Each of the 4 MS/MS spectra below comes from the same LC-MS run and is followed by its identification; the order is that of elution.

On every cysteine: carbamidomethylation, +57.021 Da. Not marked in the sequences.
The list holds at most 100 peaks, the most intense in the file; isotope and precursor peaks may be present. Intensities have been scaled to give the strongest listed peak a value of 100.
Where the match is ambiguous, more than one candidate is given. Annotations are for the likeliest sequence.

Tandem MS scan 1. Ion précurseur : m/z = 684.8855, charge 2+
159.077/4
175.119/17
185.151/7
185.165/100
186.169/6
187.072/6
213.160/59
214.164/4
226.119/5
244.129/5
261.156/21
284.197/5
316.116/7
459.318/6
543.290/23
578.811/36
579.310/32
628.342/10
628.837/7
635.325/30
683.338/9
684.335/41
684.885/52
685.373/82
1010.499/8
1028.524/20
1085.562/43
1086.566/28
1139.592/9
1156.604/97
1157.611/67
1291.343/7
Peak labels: 261.16 y2, 1085.56 y11, 543.29 y11++, 1156.60 y12, 578.81 y12++, 628.34 y13++, 213.16 b2, 284.20 b3, 244.13 y2-NH3, 1139.59 y12-NH3, 185.17 a2, 684.89 precursor++, 159.08 int(GT), 187.07 int(EG), 186.17 a2 13C, 214.16 b2 13C, 579.31 y12++ 13C, 1086.57 y11 13C, 1157.61 y12 13C
Peptide: LVAGGTGRPEGLNK
Confidence: strong
Bonds covered: 4 of 13
Order not fixed by the main ion series: G4-L12, N13-K14

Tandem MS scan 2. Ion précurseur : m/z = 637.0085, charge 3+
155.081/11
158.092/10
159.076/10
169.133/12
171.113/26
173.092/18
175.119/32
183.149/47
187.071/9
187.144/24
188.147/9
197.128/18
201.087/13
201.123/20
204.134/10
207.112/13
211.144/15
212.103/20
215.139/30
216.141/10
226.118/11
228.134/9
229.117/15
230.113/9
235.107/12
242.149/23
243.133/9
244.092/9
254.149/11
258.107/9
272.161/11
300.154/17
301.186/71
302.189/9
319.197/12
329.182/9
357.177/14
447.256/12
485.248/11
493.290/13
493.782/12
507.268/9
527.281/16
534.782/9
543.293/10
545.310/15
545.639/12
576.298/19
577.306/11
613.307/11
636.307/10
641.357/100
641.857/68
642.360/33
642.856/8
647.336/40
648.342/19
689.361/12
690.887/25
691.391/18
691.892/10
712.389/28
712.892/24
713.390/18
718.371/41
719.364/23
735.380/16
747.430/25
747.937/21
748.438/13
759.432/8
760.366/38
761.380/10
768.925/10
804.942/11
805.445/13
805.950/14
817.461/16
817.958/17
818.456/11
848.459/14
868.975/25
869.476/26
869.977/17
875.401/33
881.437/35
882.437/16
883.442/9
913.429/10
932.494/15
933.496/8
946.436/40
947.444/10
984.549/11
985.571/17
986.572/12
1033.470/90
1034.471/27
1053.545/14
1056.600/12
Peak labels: 175.12 y1, 543.29 y9++, 641.36 y11++, 690.89 y12++, 747.43 y13++, 804.94 y14++, 868.98 y16++, 173.09 b2, 230.11 b3, 158.09 y1-NH3, 534.78 y9-NH3++, 155.08 b2-H2O, 212.10 b3-H2O, 641.86 y11++ 13C, 642.36 y11++ 13C2, 642.86 y11++ 13C3, 691.39 y12++ 13C, 691.89 y12++ 13C2, 747.94 y13++ 13C, 748.44 y13++ 13C2, 805.45 y14++ 13C, 805.95 y14++ 13C2, 869.48 y16++ 13C, 869.98 y16++ 13C2
Peptide: ATGADLVPVPLRPENGFR
Confidence: strong
Bonds covered: 8 of 17
Order not fixed by the main ion series: A1-T2, P8-V9, P10-F17

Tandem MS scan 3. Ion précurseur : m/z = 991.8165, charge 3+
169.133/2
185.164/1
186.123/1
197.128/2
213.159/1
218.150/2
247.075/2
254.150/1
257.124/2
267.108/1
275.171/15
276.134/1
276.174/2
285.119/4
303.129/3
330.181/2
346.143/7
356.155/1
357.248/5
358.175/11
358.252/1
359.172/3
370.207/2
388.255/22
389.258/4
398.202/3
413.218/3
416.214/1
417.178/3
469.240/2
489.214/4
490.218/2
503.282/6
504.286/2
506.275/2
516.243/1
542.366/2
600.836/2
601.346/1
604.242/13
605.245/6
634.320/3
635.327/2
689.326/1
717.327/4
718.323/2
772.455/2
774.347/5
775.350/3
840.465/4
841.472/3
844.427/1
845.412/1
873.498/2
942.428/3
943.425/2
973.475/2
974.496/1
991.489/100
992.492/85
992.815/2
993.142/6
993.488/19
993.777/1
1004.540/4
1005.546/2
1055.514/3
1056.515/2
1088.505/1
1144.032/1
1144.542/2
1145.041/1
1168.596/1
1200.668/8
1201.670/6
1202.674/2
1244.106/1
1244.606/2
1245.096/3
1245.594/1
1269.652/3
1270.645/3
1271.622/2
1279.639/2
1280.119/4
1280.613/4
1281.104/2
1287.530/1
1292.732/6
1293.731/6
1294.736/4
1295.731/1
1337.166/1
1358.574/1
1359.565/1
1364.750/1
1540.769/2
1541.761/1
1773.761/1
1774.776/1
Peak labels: 357.25 y3, 542.37 y5, 772.46 y7, 873.50 y8, 1004.54 y9, 1200.67 y11, 600.84 y11++, 1144.03 y20++, 1244.11 y22++, 1279.64 y23++, 303.13 b4, 416.21 b5, 1773.76 b17, 285.12 b4-H2O, 398.20 b5-H2O, 469.24 b6-H2O, 358.25 y3 13C, 1005.55 y9 13C, 1144.54 y20++ 13C, 1145.04 y20++ 13C2, 1201.67 y11 13C, 1202.67 y11 13C2, 1244.61 y22++ 13C, 1774.78 b17 13C
Peptide: GSGTIASLLMSDHEDMQPVMTTEGKPLK
Confidence: strong
Bonds covered: 10 of 27
Order not fixed by the main ion series: G1-T4, S7-L8, L9-Q17, P18-V19, T22-E23, G24-K25, P26-K28

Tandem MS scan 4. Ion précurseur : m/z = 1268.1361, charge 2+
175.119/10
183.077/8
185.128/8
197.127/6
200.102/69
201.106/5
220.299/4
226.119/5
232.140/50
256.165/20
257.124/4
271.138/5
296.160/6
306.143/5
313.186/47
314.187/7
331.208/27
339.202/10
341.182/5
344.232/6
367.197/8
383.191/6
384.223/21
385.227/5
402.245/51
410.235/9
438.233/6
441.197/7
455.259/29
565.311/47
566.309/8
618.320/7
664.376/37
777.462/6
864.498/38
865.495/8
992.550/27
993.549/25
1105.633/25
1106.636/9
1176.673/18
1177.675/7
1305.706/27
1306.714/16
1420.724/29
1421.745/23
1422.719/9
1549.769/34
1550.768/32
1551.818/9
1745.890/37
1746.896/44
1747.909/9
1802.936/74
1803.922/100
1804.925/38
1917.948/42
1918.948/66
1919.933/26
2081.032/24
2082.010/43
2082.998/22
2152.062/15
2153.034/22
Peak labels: 175.12 y1, 232.14 y2, 331.21 y3, 402.25 y4, 565.31 y5, 664.38 y6, 777.46 y7, 864.50 y8, 992.55 y9, 1105.63 y10, 1176.67 y11, 1305.71 y12, 1420.72 y13, 1549.77 y14, 1745.89 y16, 1802.94 y17, 1917.95 y18, 2081.03 y19, 2152.06 y20, 200.10 b2, 313.19 b3, 384.22 b4, 455.26 b5, 618.32 b6, 183.08 b2-NH3, 296.16 b3-NH3, 367.20 b4-NH3, 438.23 b5-NH3, 185.13 int(LA), 197.13 int(PV), 256.17 int(LAA), 306.14 int(AAY), 383.19 int(GPVE), 441.20 int(PVED), 201.11 b2 13C, 314.19 b3 13C, 385.23 b4 13C, 566.31 y5 13C, 865.50 y8 13C, 993.55 y9 13C, 1106.64 y10 13C, 1177.68 y11 13C, 1306.71 y12 13C, 1550.77 y14 13C, 1746.90 y16 13C, 1747.91 y16 13C2, 1918.95 y18 13C
Peptide: AQLAAYDGPVEDEALQSIVYAVGR
Confidence: very strong
Bonds covered: 21 of 23
Order not fixed by the main ion series: A1-Q2, P9-V10

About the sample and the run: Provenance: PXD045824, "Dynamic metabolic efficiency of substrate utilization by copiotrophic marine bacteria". The study covers Alteromonas macleodii and Ruegeria pomeroyi DSS-3. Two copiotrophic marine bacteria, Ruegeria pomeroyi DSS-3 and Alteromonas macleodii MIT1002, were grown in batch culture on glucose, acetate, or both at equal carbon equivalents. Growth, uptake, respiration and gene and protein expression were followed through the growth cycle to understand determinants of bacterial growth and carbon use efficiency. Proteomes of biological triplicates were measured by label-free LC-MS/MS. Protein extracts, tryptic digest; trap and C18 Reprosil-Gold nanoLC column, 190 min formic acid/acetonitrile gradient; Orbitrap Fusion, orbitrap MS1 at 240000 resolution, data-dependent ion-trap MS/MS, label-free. Cleavage enzyme: trypsin. The peptides were measured on Orbitrap Fusion.